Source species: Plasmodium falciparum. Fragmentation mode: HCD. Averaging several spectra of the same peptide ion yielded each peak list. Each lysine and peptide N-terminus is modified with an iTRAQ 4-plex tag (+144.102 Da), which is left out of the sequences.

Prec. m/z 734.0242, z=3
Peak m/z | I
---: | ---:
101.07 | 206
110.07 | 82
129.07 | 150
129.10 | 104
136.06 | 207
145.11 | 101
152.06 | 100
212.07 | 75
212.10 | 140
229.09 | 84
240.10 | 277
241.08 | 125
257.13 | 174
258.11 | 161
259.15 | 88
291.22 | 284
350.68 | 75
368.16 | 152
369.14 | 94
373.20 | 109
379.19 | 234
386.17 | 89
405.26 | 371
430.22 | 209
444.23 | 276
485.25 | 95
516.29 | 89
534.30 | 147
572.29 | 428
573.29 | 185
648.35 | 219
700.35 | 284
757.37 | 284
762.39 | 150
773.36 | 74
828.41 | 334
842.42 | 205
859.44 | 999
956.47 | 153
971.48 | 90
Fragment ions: 291.22: y1+ +K, 405.26: y2+ +N, 534.30: y3+ +E, 648.35: y4+ +N, 762.39: y5+ +N, 859.44: y6+ +P, 430.22: y6++, 259.15: b1+ +N, 373.20: b2+ +N, 444.23: b3+ +A, 572.29: b4+ +Q, 700.35: b5+ +Q, 757.37: b6+ +G, 828.41: b7+ +A, 956.47: b8+ +Q, 516.29: y3-H2O+, 842.42: y6-NH3+, 485.25: y7-H2O++, 129.07: GA internal, 212.10: PN internal, 229.09: NN internal, 240.10: QE-H2O internal, 257.13: QQ internal, 258.11: QE internal, 368.16: QQE-H2O internal, 386.17: QQE internal, 101.07: Imm-Q, 145.11: cleaved tag, 573.29: b4+ isotope
Suggested sequence: NNAQQGAQQEQPNNENK, probability 99%
Intensity explained: 84%
Backbone bonds with an ion: 14 of 16
Order taken from the database: Q9-Q11